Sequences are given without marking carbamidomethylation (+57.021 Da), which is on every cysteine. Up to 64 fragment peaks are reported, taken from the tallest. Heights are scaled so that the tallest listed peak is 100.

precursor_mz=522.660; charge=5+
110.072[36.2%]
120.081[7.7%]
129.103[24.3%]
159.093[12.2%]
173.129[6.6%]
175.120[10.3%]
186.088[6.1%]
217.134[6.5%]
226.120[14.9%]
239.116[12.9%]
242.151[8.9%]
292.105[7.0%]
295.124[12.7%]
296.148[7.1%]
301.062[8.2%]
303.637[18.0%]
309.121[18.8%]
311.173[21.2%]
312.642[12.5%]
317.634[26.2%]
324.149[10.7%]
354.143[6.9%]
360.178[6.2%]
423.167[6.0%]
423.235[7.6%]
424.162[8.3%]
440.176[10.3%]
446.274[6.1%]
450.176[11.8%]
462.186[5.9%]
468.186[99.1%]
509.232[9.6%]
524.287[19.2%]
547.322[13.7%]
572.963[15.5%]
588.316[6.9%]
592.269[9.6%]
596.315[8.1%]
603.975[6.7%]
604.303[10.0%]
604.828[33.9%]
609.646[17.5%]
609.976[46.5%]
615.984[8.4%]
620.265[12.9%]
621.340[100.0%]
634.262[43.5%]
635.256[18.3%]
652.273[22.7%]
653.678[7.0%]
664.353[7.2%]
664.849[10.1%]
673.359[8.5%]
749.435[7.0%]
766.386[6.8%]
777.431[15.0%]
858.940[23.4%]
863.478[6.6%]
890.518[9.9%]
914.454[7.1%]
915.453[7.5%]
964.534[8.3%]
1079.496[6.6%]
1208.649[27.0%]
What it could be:
1. HTDNPSIQGQWHPFTNKPTTFR (probable)
Calculated mass: 2608.2571 Da
Matched intensity: 63%
Bonds covered: 14 of 21
Source protein: Large ribosomal subunit protein mL43 (MRPL43, Q8N983)
Location: 120-141
Taxon: Homo sapiens
Observed mass: 2608.264 Da
Order not shown by the fragments: H1-T2, P5-S6, I7-Q8, G9-W11, P13-F14, T20-F21
Ion assignments: 175.120 y_1 | 423.235 y_3 | 524.287 y_4 | 621.340 y_5 | 311.173 y_5²⁺ | 749.435 y_6 | 863.478 y_7 | 964.534 y_8 | 1208.649 y_10 | 604.828 y_10²⁺ | 673.359 y_11²⁺ | 858.940 y_14²⁺ | 572.963 y_14³⁺ | 239.116 b_2 | 354.143 b_3 | 468.186 b_4 | 652.273 b_6 | 596.315 y_10-NH3²⁺ | 664.353 y_11-H2O²⁺ | 664.849 y_11-NH3²⁺ | 914.454 y_15-NH3²⁺ | 450.176 b_4-H2O | 634.262 b_6-H2O | 317.634 b_6-H2O²⁺ | 186.088 internal-QG | 242.151 internal-IQ | 324.149 internal-WH | 509.232 internal-GQWH | 588.316 internal-PFTNK | 110.072 H immonium | 120.081 F immonium | 159.093 W immonium

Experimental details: Species of origin: Homo sapiens. Peptides were fragmented with HCD.